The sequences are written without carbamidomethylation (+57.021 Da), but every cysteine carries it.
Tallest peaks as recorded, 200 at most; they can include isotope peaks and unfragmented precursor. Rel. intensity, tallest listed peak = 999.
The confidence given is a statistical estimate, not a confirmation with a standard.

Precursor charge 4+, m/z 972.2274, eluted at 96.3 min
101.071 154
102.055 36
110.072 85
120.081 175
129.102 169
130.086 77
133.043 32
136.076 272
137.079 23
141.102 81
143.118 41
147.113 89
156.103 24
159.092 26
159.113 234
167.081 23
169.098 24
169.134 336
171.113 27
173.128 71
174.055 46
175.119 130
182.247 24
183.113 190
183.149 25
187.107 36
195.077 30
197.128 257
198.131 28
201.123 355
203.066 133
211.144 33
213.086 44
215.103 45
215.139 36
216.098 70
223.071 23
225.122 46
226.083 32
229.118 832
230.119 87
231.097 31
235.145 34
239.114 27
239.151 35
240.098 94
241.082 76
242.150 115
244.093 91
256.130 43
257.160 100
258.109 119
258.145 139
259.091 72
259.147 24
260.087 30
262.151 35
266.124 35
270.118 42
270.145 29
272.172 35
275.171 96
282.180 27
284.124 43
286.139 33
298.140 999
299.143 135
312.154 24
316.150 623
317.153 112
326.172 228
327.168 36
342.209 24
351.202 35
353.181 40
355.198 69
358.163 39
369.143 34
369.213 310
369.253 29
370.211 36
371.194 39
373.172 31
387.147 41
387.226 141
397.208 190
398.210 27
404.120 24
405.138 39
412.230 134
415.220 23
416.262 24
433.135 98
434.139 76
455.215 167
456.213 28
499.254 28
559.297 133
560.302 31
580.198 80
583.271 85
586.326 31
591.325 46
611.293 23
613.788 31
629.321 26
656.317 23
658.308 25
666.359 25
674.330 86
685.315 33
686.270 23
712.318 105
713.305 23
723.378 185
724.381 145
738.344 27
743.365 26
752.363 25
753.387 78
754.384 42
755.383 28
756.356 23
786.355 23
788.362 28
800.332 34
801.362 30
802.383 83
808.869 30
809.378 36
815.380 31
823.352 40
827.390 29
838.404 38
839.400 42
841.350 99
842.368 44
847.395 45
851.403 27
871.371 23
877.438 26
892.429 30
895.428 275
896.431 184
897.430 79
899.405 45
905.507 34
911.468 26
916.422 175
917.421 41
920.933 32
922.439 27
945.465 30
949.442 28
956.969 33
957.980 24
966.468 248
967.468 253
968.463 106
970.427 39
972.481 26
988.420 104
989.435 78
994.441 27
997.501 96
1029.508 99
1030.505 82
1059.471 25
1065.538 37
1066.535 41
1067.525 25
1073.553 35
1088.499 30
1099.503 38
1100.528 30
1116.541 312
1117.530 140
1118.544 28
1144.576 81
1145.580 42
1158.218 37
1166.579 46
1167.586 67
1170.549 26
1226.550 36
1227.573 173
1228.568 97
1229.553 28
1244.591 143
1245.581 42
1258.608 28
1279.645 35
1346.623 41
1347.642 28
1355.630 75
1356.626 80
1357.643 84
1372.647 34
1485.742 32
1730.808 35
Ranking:
- LDSVPVEEQEEFKQLSDGIQELQQSLNQDFHQK	highly likely
Mods: none; Monoisotopic mass: 3884.8705 Da; Explained intensity: 58%; From protein: Kinetochore protein Nuf2 (NUF2, Q9BZD4); Protein positions: 169-201; Precursor neutral mass: 3884.880 Da; Order not shown by the fragments: L1-D2, P5-D17, G18-E21
Fragment annotation:
m/z 147.113: y1+ +K
m/z 275.171: y2+ +Q
m/z 412.230: y3+ +H
m/z 559.297: y4+ +F
m/z 674.330: y5+ +D
m/z 802.383: y6+ +Q
m/z 916.422: y7+ +N
m/z 1029.508: y8+ +L
m/z 1116.541: y9+ +S
m/z 1244.591: y10+ +Q
m/z 1372.647: y11+ +Q
m/z 1485.742: y12+ +L
m/z 956.969: y16++
m/z 229.118: b2+ +LD
m/z 316.150: b3+ +S
m/z 415.220: b4+ +V
m/z 129.102: y1-H2O+
m/z 130.086: y1-NH3+
m/z 257.160: y2-H2O+
m/z 258.145: y2-NH3+
m/z 656.317: y5-H2O+
m/z 899.405: y7-NH3+
m/z 1227.573: y10-NH3+
m/z 1355.630: y11-NH3+
m/z 298.140: b3-H2O+
m/z 397.208: b4-H2O+
m/z 877.438: b15-H2O++
m/z 201.123: a2+
m/z 387.226: a4+
m/z 143.118: internal GI-CO
m/z 159.113: internal SV-CO
m/z 169.098: internal SV-H2O
m/z 169.134: internal VP-CO
m/z 171.113: internal GI
m/z 187.107: internal SV
m/z 197.128: internal VP
m/z 203.066: internal DS
m/z 216.098: internal QS
m/z 231.097: internal EE-CO
m/z 240.098: internal EQ-H2O
m/z 241.082: internal EE-H2O
m/z 242.150: internal QL
m/z 244.093: internal QD
m/z 258.109: internal EQ
m/z 259.091: internal EE
m/z 260.087: internal SDG
m/z 266.124: internal HQ
m/z 286.139: internal DGI
m/z 326.172: internal PVE
m/z 353.181: internal IQE-H2O
m/z 358.163: internal VEE
m/z 369.143: internal EEQ-H2O
m/z 371.194: internal IQE
m/z 373.172: internal LSDG
m/z 387.147: internal EEQ
m/z 455.215: internal PVEE
m/z 499.254: internal QELQ
m/z 583.271: internal PVEEQ
m/z 712.318: internal PVEEQE
m/z 101.071: Imm-Q
m/z 102.055: Imm-E
m/z 110.072: Imm-H
m/z 120.081: Imm-F
m/z 198.131: internal VP 13C
m/z 230.119: b2+ 13C
m/z 259.147: y2-NH3+ 13C
m/z 299.143: b3-H2O+ 13C
m/z 317.153: b3+ 13C
m/z 398.210: b4-H2O+ 13C
m/z 560.302: y4+ 13C
m/z 917.421: y7+ 13C
m/z 1030.505: y8+ 13C
m/z 1228.568: y10-NH3+ 13C
m/z 1356.626: y11-NH3+ 13C

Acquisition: The sample was sourced from Homo sapiens. Conditions of this sample: strain: SW480; material: colon carcinoma cells; treatment: KP1537; extract: cytoplasmic fraction; method: shotgun LC-MS/MS, Q Exactive. The proteins had been digested by trypsin. Fragmentation technique: HCD.